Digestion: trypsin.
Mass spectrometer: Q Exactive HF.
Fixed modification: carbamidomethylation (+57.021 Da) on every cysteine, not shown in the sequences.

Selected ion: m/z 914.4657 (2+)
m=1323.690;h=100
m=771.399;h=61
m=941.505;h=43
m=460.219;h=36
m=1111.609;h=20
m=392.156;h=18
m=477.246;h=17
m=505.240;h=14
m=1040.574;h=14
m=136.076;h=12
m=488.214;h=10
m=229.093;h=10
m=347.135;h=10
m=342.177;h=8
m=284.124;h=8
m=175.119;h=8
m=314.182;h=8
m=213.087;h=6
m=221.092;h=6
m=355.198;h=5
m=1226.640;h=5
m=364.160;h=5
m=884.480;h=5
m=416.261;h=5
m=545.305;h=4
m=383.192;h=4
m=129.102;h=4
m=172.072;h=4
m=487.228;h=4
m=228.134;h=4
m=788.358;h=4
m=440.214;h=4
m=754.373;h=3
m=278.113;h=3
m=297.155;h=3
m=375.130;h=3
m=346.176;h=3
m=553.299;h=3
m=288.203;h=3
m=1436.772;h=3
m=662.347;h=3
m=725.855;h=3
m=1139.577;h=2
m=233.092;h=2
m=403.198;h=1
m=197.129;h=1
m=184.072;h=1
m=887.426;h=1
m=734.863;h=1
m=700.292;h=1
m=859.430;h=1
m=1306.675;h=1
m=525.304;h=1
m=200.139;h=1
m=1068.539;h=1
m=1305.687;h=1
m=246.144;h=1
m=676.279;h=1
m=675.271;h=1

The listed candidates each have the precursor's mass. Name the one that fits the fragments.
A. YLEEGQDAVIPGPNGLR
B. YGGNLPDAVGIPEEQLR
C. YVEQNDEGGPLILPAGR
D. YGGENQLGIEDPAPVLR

Result: B, YGGNLPDAVGIPEEQLR. b and y ions that find a matching peak: 2 for A, 19 for B, 2 for C and 4 for D.

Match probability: 0.99
Annotation: 1323.690 (y12), 771.399 (y6), 941.505 (y8), 1111.609 (y10), 392.156 (b4), 477.246 (a5), 505.240 (b5), 1040.574 (y9), 136.076 (imm. Y), 488.214 (b5-NH3), 229.093 (internal GGN), 342.177 (internal GGNL), 284.124 (internal PDA), 175.119 (y1), 213.087 (internal PD), 221.092 (b2), 1226.640 (y11), 364.160 (a4), 884.480 (y7), 416.261 (y3), 545.305 (y4), 383.192 (internal PDAV), 172.072 (internal GN), 487.228 (b5-H2O), 228.134 (internal NL), 788.358 (b8), 440.214 (internal NLPD), 754.373 (y6-NH3), 278.113 (b3), 375.130 (b4-NH3), 553.299 (internal PDAVGI), 288.203 (y2), 1436.772 (y13), 662.347 (y12++), 887.426 (b9), 700.292 (b7-NH3), 859.430 (a9), 200.139 (internal NL-CO), 1305.687 (y12-H2O)